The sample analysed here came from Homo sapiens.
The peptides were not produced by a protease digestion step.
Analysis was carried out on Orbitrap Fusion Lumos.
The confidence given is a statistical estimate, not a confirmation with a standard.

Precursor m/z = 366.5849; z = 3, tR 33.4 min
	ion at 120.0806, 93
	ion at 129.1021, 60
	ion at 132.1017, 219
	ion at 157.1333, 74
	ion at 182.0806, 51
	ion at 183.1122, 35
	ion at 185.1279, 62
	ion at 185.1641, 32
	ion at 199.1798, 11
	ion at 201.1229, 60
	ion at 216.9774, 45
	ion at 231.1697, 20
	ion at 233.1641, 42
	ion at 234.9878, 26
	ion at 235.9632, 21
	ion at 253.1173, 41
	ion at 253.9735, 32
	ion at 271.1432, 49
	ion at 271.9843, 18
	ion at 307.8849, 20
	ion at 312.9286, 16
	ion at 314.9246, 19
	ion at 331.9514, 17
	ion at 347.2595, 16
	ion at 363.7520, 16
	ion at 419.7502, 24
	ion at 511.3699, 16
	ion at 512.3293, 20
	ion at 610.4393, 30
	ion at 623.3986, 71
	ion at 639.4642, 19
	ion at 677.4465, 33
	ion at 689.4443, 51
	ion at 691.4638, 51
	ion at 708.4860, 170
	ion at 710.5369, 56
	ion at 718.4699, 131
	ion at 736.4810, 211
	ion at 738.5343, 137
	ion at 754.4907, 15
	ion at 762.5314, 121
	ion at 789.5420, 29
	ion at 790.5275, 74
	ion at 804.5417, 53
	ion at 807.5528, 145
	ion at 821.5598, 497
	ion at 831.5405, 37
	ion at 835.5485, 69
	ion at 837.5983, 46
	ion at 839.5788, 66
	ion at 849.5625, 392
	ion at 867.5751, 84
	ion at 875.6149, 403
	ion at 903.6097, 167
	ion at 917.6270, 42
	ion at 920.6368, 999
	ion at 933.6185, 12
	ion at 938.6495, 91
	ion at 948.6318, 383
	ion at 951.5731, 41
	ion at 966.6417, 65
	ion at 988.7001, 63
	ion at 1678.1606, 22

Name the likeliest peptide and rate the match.
LLRKKVEVL
ID confidence: 0.99
Could also be: nothing close

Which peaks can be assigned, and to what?
132.1017 -> y1; 231.1697 -> y2; 511.3699 -> b4; 639.4642 -> b5; 738.5343 -> b6; 867.5751 -> b7; 966.6417 -> b8; 849.5625 -> b7-H2O; 948.6318 -> b8-H2O; 199.1798 -> a2; 710.5369 -> a6; 839.5788 -> a7; 938.6495 -> a8

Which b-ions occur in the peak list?
b4, b5, b6, b7 and b8.